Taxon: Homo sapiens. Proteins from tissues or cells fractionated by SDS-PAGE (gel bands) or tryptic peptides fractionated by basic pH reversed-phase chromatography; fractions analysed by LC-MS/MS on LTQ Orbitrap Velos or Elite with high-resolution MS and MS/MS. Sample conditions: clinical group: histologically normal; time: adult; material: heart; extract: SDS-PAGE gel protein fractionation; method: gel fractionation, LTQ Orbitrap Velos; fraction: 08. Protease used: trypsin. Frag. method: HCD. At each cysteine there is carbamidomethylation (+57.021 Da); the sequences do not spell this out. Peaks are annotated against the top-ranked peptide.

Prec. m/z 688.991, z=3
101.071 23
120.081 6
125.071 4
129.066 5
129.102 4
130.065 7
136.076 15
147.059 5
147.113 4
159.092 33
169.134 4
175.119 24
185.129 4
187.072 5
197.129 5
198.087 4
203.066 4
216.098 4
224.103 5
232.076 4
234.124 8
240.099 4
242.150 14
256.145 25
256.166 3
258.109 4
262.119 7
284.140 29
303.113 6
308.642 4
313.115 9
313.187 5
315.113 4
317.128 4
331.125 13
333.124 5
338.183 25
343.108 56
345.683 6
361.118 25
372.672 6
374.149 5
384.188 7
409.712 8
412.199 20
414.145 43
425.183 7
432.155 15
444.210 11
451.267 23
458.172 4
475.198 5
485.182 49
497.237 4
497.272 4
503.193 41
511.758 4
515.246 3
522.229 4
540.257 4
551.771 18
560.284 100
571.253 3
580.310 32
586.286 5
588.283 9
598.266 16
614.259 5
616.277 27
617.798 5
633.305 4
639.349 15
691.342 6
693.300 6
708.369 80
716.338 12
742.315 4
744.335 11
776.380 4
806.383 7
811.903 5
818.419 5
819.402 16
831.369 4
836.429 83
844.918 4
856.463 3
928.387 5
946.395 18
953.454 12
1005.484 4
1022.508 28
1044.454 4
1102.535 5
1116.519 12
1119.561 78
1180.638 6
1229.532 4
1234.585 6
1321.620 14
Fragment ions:
mz,ion
175.119,y1
338.183,y2
451.267,y3
580.310,y4
708.369,y5
836.429,y6
1022.508,y7
511.758,y7^2
1119.561,y8
560.284,y8^2
1234.585,y9
617.798,y9^2
1321.620,y10
361.118,b3
432.155,b4
503.193,b5
616.277,b6
744.335,b7
831.369,b8
946.395,b9
1229.532,b11
691.342,y5-NH3
345.683,y5-H2O^2
818.419,y6-H2O
819.402,y6-NH3
409.712,y6-H2O^2
1005.484,y7-NH3
1102.535,y8-NH3
551.771,y8-NH3^2
716.338,y11-H2O^2
343.108,b3-H2O
414.145,b4-H2O
485.182,b5-H2O
598.266,b6-H2O
928.387,b9-H2O
333.124,a3
475.198,a5
588.283,a6
185.129,int(AL)
198.087,int(QS-H2O)
203.066,int(SD)
216.098,int(QS)
240.099,int(QE-H2O)
242.150,int(LQ)
256.145,int(PW-CO)
256.166,int(AAL)
258.109,int(QE)
284.140,int(PW)
313.115,int(QSD-H2O)
313.187,int(ALQ)
331.125,int(QSD)
412.199,int(PWQ)
444.210,int(LQSD)
540.257,int(PWQQ)
101.071,Q immonium
136.076,Y immonium
159.092,W immonium
Proposed sequence: [Carbamyl]-EGMAALQSDPWQQELYR
How sure: 99%
Molecular formula: C89H133N25O30S | Calculated monoisotopic mass: 2063.9371 Da | Protein match: Very long-chain specific acyl-CoA dehydrogenase, mitochondrial (ACADVL, P49748) | Residues: 616-632 | Organism: Homo sapiens | Precursor neutral mass: 2063.951 Da | Order taken from the database: E1-M3